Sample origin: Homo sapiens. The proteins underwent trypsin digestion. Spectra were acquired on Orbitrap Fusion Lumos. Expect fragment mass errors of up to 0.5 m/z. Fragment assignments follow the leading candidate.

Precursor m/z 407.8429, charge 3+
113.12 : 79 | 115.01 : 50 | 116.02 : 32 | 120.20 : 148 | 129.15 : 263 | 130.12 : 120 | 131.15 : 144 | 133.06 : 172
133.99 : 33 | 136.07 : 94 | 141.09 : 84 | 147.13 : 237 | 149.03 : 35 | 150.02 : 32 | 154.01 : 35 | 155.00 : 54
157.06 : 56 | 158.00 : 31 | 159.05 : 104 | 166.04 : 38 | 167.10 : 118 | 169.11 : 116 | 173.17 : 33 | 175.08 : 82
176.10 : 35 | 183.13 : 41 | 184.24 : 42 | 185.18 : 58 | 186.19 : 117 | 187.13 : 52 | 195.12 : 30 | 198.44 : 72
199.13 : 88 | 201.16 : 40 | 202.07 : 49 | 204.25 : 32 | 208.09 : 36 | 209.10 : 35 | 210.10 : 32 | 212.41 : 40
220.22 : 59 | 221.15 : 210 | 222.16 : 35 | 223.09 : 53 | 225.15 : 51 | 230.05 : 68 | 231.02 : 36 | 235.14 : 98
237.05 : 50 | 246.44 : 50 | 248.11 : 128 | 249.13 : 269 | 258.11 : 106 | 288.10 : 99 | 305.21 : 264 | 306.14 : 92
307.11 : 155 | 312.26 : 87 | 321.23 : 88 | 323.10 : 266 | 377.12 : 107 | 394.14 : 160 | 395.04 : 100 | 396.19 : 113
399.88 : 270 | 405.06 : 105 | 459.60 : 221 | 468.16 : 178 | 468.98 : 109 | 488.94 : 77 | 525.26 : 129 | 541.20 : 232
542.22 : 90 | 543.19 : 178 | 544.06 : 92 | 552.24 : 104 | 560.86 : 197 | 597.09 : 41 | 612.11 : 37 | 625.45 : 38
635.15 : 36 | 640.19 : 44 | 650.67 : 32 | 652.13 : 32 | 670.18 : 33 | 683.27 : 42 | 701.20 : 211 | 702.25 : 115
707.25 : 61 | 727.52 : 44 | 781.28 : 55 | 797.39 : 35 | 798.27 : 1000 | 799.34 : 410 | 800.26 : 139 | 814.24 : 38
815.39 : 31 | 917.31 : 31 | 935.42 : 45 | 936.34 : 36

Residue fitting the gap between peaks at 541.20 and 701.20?
The residue matching the gap of 160.00 is cysteine (C) with carbamidomethylation, residue mass 160.03.

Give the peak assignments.
y1 +K 147.13
y2 +C[Carbamidomethyl] 307.11
y3 +S 394.14
y4 +F 541.20
y5 +C[Carbamidomethyl] 701.20
y6 +P 798.27
y6 2+ 399.88
y7 +H 935.42
y7 2+ 468.16
y9 2+ +GQ 560.86
b2 +TG 159.05
y3-NH3 377.12
a2 131.15
a4 396.19
y4 isotope 542.22
y5 isotope 702.25
y6 isotope 799.34

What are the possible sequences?
TGQHPC[Carbamidomethyl]FSC[Carbamidomethyl]K (prob. 99%)